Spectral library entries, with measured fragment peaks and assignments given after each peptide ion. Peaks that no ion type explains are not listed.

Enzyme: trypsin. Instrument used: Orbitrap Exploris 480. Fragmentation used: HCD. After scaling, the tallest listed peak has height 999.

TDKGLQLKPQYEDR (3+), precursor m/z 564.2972
BEGIN PEAKS
136.076[50] [Imm-Y]
143.118[47] [internal-GL-CO]
171.113[35] [internal-GL]
175.119[193] [y1]
189.088[57] [a2]
217.083[53] [b2]
226.119[145] [internal-PQ]
242.150[56] [internal-LQ]
242.187[94] [internal-LK]
244.130[50] [internal-DK]
290.147[81] [y2]
299.172[170] [internal-GLQ]
327.167[44] [b3-H2O]
402.200[47] [b4]
404.186[263] [y6^2+]
412.255[49] [internal-GLQL]
468.233[57] [y7^2+]
468.736[67] [y7^2+ 13C]
492.274[167] [y12^3+]
492.607[185] [y12^3+ 13C]
515.285[48] [b5]
530.615[43] [y13^3+]
579.799[42] [y9-H2O^2+]
580.295[58] [y9-NH3^2+]
582.253[137] [y4]
588.805[55] [y9^2+]
643.341[72] [b6]
645.348[45] [y10^2+]
673.859[254] [y11^2+]
710.313[120] [y5]
737.905[102] [y12^2+]
738.410[121] [b7-H2O]
756.427[60] [b7]
807.364[999] [y6]
935.461[115] [y7]
1048.545[59] [y8]
END PEAKS
Match confidence: confident